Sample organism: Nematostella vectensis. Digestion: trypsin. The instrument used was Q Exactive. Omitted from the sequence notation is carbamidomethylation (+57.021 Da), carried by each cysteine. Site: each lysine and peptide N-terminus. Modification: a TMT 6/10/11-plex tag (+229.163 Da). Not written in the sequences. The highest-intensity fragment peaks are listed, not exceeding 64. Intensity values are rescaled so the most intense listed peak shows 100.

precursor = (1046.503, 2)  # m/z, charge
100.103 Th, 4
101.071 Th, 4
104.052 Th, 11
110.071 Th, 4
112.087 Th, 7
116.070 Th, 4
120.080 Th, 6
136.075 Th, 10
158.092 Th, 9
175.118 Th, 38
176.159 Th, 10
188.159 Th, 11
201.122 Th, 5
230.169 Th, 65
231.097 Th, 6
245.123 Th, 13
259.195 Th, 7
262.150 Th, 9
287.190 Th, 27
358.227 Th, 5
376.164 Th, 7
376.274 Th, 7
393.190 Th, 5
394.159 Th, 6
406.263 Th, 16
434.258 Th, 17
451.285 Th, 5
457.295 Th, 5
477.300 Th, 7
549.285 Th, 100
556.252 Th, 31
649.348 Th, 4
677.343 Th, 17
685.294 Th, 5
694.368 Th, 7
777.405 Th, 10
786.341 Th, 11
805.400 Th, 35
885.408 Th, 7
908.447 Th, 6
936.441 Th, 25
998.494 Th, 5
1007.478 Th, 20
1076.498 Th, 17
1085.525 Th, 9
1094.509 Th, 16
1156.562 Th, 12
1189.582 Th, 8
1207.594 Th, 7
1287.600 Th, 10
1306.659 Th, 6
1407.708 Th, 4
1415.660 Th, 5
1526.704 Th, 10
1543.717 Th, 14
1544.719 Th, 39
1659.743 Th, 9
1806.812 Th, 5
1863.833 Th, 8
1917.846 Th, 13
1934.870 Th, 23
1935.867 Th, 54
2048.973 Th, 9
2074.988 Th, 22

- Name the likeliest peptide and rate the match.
  GFDQQMASLVTEYMSR
Match confidence: 99%

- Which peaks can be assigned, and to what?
  175.118: y1
262.150: y2
393.190: y3
556.252: y4
685.294: y5
786.341: y6
885.408: y7
998.494: y8
1085.525: y9
1156.562: y10
1287.600: y11
1415.660: y12
1543.717: y13
287.190: b1
434.258: b2
549.285: b3
677.343: b4
805.400: b5
936.441: b6
1007.478: b7
1094.509: b8
1207.594: b9
1306.659: b10
1407.708: b11
158.092: y1-NH3
245.123: y2-NH3
376.164: y3-NH3
1526.704: y13-NH3
1076.498: b8-H2O
1189.582: b9-H2O
259.195: a1
406.263: a2
649.348: a4
777.405: a5
908.447: a6
201.122: SL internal
231.097: TE internal
394.159: TEY internal
101.071: imm. Q
104.052: imm. M
112.087: imm. R-NH3
120.080: imm. F
136.075: imm. Y
230.169: tag ion

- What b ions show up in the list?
  b1, b2, b3, b4, b5, b6, b7, b8, b9, b10 and b11.

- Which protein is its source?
  thioredoxin-disulfide reductase (NADPH) (NEMVEDRAFT_v1g88954, A7RPR5), residues 216 to 231.

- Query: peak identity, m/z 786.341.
  That peak, m/z 786.341, is y6: the last 6 residues (TEYMSR), charge 1+.

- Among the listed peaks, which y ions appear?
  y1, y2, y3, y4, y5, y6, y7, y8, y9, y10, y11, y12 and y13.